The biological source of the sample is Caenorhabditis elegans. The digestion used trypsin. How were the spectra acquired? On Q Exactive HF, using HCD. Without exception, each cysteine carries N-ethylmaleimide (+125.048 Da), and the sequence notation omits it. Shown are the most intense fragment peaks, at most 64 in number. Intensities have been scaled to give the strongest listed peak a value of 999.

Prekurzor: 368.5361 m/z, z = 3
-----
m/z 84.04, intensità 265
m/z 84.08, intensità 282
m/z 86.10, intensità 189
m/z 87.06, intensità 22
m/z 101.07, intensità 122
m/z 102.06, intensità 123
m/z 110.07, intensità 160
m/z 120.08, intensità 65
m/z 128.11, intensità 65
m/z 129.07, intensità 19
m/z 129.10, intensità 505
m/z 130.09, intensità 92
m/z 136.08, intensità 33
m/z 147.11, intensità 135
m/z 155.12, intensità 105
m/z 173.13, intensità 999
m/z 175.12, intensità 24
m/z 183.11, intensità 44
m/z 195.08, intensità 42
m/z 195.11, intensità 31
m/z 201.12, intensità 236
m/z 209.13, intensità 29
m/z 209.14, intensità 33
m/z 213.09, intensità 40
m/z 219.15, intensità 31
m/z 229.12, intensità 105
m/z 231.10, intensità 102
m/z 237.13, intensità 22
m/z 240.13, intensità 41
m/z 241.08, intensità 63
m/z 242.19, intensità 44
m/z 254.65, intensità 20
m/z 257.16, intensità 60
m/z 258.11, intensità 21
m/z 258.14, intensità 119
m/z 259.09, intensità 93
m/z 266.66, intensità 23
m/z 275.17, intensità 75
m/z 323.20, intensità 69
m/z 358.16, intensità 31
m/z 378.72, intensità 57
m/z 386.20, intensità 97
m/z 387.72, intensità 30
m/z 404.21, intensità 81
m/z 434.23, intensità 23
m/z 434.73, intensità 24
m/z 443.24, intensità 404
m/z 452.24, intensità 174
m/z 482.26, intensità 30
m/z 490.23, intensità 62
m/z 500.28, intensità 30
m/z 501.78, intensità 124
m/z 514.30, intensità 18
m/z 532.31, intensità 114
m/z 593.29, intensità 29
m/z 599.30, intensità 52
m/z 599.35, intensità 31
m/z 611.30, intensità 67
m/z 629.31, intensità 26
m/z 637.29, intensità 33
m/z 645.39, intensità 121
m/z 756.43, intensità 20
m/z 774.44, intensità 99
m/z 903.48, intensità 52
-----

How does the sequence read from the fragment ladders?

Charge 3+ and m/z 368.5361 put the neutral mass of the precursor at 1102.586 Da.

y series read C-terminus first; origin at water plus a proton (19.018):
y1 147.11: +128.09 = K
y2 275.17: +128.06 = Q
y3 404.21: +129.04 = E
y4 532.31: +128.10 = K
y5 645.39: +113.08 = L/I
y6 774.44: +129.05 = E
y7 903.48: +129.04 = E
Step from the final y ion to the whole peptide (MH+): 200.11 = a gap that could be L/I + S, or T + V

So far the sequence reads {200.11}EELKEQK, with masses in place of the unread parts. I and L are not distinguished.

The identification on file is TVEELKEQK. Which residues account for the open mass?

200.11: TV, 200.116 by calculation
The whole peptide comes to 1102.587 Da, against 1102.586 measured.

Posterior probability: 99%
Peak annotations: 84.04: immonium E-H2O, 84.08: immonium K-NH3, 86.10: immonium L/I, 101.07: immonium Q, 102.06: immonium E, 129.10: y(1)-H2O, 130.09: y(1)-NH3, 147.11: y(1), 173.13: a(2), 183.11: b(2)-H2O, 201.12: b(2), 229.12: VE internal, 231.10: EE-CO internal, 241.08: EE-H2O internal, 242.19: LK internal, 257.16: y(2)-H2O, 258.11: EQ internal, 258.14: y(2)-NH3, 259.09: EE internal, 266.66: y(4)²⁺, 275.17: y(2), 323.20: y(5)²⁺, 358.16: VEE internal, 378.72: y(6)-H2O²⁺, 386.20: y(3)-H2O, 387.72: y(6)²⁺, 404.21: y(3), 443.24: y(7)-H2O²⁺, 452.24: y(7)²⁺, 501.78: y(8)²⁺, 514.30: y(4)-H2O, 532.31: y(4), 645.39: y(5), 756.43: y(6)-H2O, 774.44: y(6), 903.48: y(7)